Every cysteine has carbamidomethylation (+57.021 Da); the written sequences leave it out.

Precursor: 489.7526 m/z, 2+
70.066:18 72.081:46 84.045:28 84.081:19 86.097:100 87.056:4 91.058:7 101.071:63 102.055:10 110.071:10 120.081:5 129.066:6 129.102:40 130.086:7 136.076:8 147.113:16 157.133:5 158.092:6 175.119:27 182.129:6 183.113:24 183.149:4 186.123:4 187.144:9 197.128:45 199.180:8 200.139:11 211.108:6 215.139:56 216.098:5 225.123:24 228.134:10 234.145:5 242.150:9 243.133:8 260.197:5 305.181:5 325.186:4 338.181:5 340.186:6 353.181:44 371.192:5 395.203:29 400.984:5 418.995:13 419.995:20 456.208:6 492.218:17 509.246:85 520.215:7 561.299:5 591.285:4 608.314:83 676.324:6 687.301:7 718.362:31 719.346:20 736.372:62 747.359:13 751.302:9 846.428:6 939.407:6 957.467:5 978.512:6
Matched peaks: y1 175.119 | y2 338.181 | y3 395.203 | y4 509.246 | y5 608.314 | y6 736.372 | b2 243.133 | b3 371.192 | y1-NH3 158.092 | y4-NH3 492.218 | y5-NH3 591.285 | y6-NH3 719.346 | b2-H2O 225.123 | b3-H2O 353.181 | a1 102.055 | a2 215.139 | QV-CO internal 200.139 | QV internal 228.134 | LQ internal 242.150 | Imm-V 72.081 | Imm-E-H2O 84.045 | Imm-L/I 86.097 | Imm-N 87.056 | Imm-Q 101.071 | Imm-Y 136.076
Possible identities:
1. ELQVNGYR: very strong, 99%
Modifications: none
Calculated monoisotopic mass: 977.4930 Da
Error: -2.4 ppm
Intensity explained: 65%
From protein: Uncharacterized protein (NVIE_014240, A0A060HGA7)
Position in protein: 247-254
Organism: Nitrososphaera viennensis
Precursor neutral mass: 977.491 Da
Residues whose order the peaks leave open: E1-L2

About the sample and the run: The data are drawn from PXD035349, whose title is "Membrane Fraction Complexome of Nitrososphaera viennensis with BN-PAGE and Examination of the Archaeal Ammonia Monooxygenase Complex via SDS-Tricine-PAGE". Species of origin: Nitrososphaera viennensis EN76. Experimental condition: strain: EN76; material: membrane fraction; medium: freshwater medium with ammonium chloride and pyruvate; setting: continuous bioreactor culture; extract: n-dodecyl-beta-D-maltoside solubilised membrane proteins, gel bands. The protease used was trypsin. MS/MS acquired on Q Exactive HF. Fragment m/z values are singly charged equivalents where a charge could be assigned, and as recorded otherwise.